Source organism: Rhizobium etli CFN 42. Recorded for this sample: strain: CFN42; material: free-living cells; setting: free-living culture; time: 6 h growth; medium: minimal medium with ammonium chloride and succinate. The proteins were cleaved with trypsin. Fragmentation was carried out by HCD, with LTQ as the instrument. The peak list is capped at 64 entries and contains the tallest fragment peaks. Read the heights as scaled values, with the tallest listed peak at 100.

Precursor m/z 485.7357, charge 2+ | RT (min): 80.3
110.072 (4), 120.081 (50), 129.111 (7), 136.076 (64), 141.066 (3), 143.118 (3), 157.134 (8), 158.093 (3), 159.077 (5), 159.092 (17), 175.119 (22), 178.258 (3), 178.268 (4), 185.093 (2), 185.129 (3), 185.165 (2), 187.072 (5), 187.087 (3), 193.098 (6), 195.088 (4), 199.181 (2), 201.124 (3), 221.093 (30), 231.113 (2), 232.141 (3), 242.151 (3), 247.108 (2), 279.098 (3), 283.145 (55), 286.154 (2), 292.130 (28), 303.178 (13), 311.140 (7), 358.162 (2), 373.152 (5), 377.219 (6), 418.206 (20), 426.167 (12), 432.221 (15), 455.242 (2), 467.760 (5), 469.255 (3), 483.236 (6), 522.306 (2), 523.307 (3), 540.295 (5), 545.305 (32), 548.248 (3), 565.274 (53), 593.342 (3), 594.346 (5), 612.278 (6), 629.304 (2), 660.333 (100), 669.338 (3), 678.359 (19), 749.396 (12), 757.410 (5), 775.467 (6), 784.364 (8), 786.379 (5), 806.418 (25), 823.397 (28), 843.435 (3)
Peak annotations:
175.119: y1
232.141: y2
303.178: y3
432.221: y4
545.305: y5
660.333: y6
823.397: y7
311.140: b2
426.167: b3
158.093: y1-NH3
286.154: y3-NH3
283.145: a2
279.098: internal YD
358.162: internal DLE
120.081: F immonium
136.076: Y immonium
Candidate: FYDLEAGR, 99%
Molecular formula: C44H63N11O14
Share of listed intensity explained: 53%
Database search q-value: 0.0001
Taxon: Rhizobium etli